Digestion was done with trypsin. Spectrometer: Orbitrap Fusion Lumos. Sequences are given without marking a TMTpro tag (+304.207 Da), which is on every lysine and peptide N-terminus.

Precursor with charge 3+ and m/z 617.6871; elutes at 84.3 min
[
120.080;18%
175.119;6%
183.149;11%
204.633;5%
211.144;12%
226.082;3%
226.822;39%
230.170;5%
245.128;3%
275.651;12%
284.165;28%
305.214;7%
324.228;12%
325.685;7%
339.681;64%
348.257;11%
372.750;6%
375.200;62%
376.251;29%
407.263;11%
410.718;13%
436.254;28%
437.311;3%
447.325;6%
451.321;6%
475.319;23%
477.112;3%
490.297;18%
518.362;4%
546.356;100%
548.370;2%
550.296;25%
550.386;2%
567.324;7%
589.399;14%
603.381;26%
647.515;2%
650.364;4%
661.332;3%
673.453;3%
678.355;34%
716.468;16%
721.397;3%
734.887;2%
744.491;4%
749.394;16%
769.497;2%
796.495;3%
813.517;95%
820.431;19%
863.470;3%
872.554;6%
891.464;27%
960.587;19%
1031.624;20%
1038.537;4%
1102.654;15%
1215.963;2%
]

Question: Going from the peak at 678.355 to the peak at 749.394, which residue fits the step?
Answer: Between the peaks lies a gap of 71.039, matching alanine (A), for which the residue mass is 71.037.

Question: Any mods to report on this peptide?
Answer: No, nothing to report.

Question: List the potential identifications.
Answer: MNQAAAFPLIITTR
Confidence: 99%

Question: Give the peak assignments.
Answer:
| m/z | ion |
|---|---|
| 120.080 | imm(F) |
| 175.119 | y1 |
| 183.149 | int PL-CO |
| 211.144 | int PL |
| 245.128 | int FP |
| 305.214 | whole tag |
| 324.228 | int PLI |
| 407.263 | y7++ |
| 436.254 | b1 |
| 437.311 | int PLII |
| 490.297 | y4 |
| 550.296 | b2 |
| 603.381 | y5 |
| 650.364 | a3 |
| 661.332 | b3-NH3 |
| 678.355 | b3 |
| 716.468 | y6 |
| 721.397 | a4 |
| 749.394 | b4 |
| 796.495 | y7-NH3 |
| 813.517 | y7 |
| 820.431 | b5 |
| 863.470 | a6 |
| 891.464 | b6 |
| 960.587 | y8 |
| 1031.624 | y9 |
| 1038.537 | b7 |
| 1102.654 | y10 |

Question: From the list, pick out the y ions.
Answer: y1, y4, y5, y6, y7, y8, y9 and y10.

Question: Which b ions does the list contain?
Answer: b1, b2, b3, b4, b5, b6 and b7.

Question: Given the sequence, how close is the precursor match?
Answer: Computed m/z 617.6876, giving -0.8 ppm error.

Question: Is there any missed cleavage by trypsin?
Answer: No.